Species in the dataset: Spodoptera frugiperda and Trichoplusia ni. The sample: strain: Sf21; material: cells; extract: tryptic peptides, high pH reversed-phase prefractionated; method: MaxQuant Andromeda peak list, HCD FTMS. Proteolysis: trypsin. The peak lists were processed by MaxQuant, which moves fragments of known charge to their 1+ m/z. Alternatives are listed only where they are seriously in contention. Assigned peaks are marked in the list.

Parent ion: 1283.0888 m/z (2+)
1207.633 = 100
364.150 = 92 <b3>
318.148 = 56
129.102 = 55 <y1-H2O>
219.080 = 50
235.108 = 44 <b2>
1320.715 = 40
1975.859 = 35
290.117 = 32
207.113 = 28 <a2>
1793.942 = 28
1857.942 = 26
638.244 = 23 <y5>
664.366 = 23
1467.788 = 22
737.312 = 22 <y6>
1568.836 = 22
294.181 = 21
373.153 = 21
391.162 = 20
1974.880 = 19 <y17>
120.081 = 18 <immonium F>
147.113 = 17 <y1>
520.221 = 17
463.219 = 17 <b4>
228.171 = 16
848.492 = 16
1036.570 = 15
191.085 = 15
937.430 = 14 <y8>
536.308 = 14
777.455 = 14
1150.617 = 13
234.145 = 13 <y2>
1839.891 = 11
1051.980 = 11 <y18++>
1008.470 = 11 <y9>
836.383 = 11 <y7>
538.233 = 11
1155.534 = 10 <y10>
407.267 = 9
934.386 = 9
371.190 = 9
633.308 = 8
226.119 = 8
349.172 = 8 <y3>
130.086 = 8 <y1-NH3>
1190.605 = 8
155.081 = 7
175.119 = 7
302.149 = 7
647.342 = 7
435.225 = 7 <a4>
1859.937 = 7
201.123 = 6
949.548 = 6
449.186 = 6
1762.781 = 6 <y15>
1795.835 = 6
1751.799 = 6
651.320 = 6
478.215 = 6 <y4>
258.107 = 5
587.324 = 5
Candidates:
1. SFEVKPDTTFEEFATVVC(cam)EDSK | 0.99
PTMs: carbamidomethylation on C18
Theoretical neutral mass: 2564.1629 Da
Error: +0.1 ppm
Share of listed intensity explained: 36%